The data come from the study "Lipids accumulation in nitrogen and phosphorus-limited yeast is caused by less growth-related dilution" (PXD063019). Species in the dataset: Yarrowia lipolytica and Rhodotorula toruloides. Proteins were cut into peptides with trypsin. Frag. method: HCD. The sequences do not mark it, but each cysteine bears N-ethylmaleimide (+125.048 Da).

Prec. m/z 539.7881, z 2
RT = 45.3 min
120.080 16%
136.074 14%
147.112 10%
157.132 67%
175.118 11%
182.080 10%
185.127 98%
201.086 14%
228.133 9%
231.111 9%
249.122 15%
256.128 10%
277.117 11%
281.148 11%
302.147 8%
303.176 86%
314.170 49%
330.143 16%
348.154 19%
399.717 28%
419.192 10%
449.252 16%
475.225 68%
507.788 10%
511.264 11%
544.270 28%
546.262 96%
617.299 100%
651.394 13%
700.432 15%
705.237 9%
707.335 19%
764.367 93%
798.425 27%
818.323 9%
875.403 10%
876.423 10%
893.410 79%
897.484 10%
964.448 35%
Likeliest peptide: LNRPGIM[Oxidation]VY, tentative
Fragment annotation: [(399.717, "b7++"), (798.425, "b7"), (449.252, "b8++"), (136.074, "Y immonium"), (651.394, "b6"), (281.148, "y2"), (507.788, "precursor-CH4SO++"), (182.080, "y1"), (897.484, "b8"), (228.133, "b2")]